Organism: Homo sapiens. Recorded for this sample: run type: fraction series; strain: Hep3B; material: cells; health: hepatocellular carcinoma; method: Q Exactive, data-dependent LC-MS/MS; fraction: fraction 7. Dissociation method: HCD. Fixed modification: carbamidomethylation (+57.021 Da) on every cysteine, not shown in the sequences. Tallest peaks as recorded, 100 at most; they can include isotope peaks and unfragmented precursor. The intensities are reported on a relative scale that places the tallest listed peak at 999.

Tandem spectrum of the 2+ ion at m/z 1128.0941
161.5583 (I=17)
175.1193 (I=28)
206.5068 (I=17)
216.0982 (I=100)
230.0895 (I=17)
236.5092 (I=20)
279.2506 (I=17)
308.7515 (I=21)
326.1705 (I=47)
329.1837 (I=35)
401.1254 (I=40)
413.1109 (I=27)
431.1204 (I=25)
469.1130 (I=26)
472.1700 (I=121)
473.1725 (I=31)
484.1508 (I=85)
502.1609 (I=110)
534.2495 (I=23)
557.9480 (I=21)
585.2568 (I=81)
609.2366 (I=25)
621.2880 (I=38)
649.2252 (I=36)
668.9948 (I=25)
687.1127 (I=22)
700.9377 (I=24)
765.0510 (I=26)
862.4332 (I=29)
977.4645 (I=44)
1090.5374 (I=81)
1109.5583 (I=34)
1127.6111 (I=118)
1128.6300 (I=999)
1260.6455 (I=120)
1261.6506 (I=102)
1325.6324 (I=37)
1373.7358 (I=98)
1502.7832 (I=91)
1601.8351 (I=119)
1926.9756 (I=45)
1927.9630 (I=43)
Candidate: SQLPEVVELGILDQLSTEER
Est. probability: 0.99
Modified residues: none | Elemental formula: C97H163N25O36 | Error: +1.9 ppm | Precursor neutral mass: 2254.174 Da | Order not fixed by the main ion series: S1-Q2, P4-V6, G10-I11, Q14-L15, T17-E19
Peak annotations:
| m/z | ion |
|---|---|
| 175.1193 | y1 |
| 216.0982 | b2 |
| 326.1705 | internal PEV |
| 329.1837 | b3 |
| 534.2495 | y4 |
| 621.2880 | y5 |
| 862.4332 | y7 |
| 977.4645 | y8 |
| 1090.5374 | y9 |
| 1260.6455 | y11 |
| 1261.6506 | y11 isotope |
| 1373.7358 | y12 |
| 1502.7832 | y13 |
| 1601.8351 | y14 |
| 1926.9756 | y17 |
| 1927.9630 | y17 isotope |